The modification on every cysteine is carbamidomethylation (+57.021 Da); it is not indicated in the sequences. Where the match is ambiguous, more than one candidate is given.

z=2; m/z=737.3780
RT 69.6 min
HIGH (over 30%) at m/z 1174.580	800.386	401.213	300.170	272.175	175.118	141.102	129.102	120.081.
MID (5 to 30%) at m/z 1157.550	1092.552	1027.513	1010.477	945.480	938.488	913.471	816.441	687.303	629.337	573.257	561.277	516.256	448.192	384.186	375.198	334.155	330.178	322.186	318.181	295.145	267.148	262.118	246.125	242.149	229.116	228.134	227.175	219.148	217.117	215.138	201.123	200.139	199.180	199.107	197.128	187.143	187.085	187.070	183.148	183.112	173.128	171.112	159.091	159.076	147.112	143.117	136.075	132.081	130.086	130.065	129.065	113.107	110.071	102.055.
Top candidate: IWFNLLNGDPER (prob. 0.99)
Chemical formula: C68H100N18O19; Monoisotopic mass: 1472.7412 Da; Error: +0.2 ppm; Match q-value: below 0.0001; Protein match: Uncharacterized protein (PHATR_54197, B5Y5F3); Species: Phaeodactylum tricornutum; Measured neutral mass: 1472.741 Da; Residues the ladder does not order: I1-W2, G8-D9, P10-E11
Peaks accounted for: {"102.06": "imm. E", "120.08": "imm. F", "159.09": "imm. W", "175.12": "y1", "199.18": "internal-LL-CO", "200.14": "internal-NL-CO", "227.18": "internal-LL", "228.13": "internal-NL", "262.12": "internal-FN", "272.18": "a2", "300.17": "b2", "334.16": "internal-WF", "384.19": "y3-NH3", "401.21": "y3", "561.28": "b4", "573.26": "y5", "687.30": "y6", "800.39": "y7", "913.47": "y8", "1027.51": "y9", "1157.55": "y10-NH3", "1174.58": "y10"}

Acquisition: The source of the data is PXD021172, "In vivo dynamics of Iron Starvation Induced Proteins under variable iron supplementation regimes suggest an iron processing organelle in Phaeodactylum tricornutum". The sample was taken from Phaeodactylum tricornutum. Sample conditions: material: cells. The peptides come from proteins digested with trypsin. The peptides were measured on Q Exactive Plus.